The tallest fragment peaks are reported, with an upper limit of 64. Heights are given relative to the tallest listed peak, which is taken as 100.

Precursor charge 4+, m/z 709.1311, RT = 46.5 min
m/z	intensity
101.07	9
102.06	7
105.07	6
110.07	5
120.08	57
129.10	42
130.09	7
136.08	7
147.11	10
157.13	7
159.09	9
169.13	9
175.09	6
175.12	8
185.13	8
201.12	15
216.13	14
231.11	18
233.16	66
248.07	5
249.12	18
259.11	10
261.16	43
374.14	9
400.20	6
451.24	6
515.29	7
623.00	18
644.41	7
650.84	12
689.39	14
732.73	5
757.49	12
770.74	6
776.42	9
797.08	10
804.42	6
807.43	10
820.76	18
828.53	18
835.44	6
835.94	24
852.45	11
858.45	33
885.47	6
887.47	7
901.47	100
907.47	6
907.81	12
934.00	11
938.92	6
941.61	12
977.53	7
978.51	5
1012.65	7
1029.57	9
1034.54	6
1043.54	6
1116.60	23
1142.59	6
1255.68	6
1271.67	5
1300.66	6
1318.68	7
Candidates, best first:
1. LFIAYQGRPTPTAVW[Oxidation]SKPDSNLSLR | 0.30
2. LFIAYQGRP[Oxidation]TPTAVWSKPDSNLSLR | 0.05
Too few site-determining ions to place the modification firmly.
Measured neutral mass: 2832.495 Da
Explained peaks under the best match: y8 = 901.47; a2 = 233.16; Imm-F = 120.08; b2 = 261.16; y23+++ = 858.45; y10 = 1116.60; y22+++ = 820.76; internal-LS = 201.12; y6 = 689.39; internal-SK = 216.13; y11-H2O++ = 650.84; y24+++ iso1 = 907.81; y21+++ = 797.08; Imm-W = 159.09; Imm-Q = 101.07; y9 = 1029.57; y1 = 175.12; internal-IA = 185.13; Imm-Y = 136.08; y9++ = 515.29; y11 = 1318.68; internal-IA-CO = 157.13; y7 = 804.42; y15-NH3++ = 835.44; y8++ = 451.24; y11-H2O = 1300.66; y24+++ = 907.47

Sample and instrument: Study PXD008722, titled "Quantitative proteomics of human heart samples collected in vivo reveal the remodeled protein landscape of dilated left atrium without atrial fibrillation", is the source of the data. Organism: Homo sapiens. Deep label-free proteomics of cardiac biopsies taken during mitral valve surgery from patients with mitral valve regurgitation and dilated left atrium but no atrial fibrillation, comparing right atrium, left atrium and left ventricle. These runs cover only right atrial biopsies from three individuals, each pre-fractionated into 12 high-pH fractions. The sample: material: right atrium biopsy; clinical group: mitral valve regurgitation; fraction: 7. Protease: trypsin. The instrument was Q Exactive, and the fragmentation method was HCD.